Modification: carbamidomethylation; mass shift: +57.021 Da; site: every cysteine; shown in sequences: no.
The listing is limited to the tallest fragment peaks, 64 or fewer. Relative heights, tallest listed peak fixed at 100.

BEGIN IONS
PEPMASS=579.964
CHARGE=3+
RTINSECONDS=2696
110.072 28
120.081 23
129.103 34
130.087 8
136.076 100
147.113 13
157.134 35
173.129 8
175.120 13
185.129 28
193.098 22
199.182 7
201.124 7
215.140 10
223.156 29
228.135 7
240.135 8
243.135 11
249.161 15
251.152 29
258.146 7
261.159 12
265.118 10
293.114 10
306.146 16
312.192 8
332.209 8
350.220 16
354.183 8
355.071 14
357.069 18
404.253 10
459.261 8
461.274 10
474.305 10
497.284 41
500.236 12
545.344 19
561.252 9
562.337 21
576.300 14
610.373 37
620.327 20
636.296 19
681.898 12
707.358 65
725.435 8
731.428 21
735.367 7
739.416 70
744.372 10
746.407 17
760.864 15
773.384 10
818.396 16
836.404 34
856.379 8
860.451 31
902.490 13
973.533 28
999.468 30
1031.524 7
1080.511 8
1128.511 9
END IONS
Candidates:
- HIVFLEYESSEKEK, 99%
Calculated mass: 1736.8621 Da | Explained intensity: 61% | Cleavages seen: 10 of 13 | Precursor neutral mass: 1736.870 Da | Stretches of unproven order: H1-I2, S10-E11, K12-E13
Peak annotations:
ion	m/z
y1	147.11
y3	404.25
y5	620.33
y6	707.36
y6²⁺	354.18
y7	836.40
y8	999.47
y8²⁺	500.24
y9	1128.51
y12²⁺	744.37
b2	251.15
b3	350.22
b4	497.28
b5	610.37
b6	739.42
b7	902.49
b8	1031.52
y1-H2O	129.10
y1-NH3	130.09
y2-H2O	258.15
y7-H2O	818.40
y12-H2O²⁺	735.37
b3-H2O	332.21
a2	223.16
int. LE-CO	215.14
int. LE	243.14
int. FL	261.16
int. EY-CO	265.12
int. EY	293.11
imm H	110.07
imm F	120.08
imm Y	136.08

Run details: This sample is of Homo sapiens origin. Enzyme used for proteolysis: trypsin. The experiment used HCD for fragmentation.